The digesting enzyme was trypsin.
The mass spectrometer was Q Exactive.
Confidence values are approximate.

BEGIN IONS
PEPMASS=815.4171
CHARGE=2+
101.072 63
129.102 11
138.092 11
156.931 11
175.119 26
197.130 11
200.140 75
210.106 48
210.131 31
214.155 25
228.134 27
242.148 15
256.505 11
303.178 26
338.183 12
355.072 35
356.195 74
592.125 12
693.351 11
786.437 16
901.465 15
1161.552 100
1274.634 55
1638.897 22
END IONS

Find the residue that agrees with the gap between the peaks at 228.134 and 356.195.
The interval measures 128.061 and matches glutamine (Q), residue mass 128.059.

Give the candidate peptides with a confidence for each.
NLQIMEDEQLIQR - near certain, 99%

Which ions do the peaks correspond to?
y1+ = 175.119 | y2+ = 303.178 | y6+ = 786.437 | y7+ = 901.465 | y9+ = 1161.552 | y10+ = 1274.634 | b2+ = 228.134 | b3+ = 356.195 | y11-NH3++ = 693.351 | b3-H2O+ = 338.183 | a2+ = 200.140 | internal-LQ-CO = 214.155 | internal-LQ = 242.148 | imm Q = 101.072

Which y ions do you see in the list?
y1, y2, y6, y7, y9 and y10.

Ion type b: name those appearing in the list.
b2 and b3.

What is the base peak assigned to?
The ion y9+ gives the peak at m/z 1161.552; it corresponds to the last 9 residues (MEDEQLIQR), charge 1+.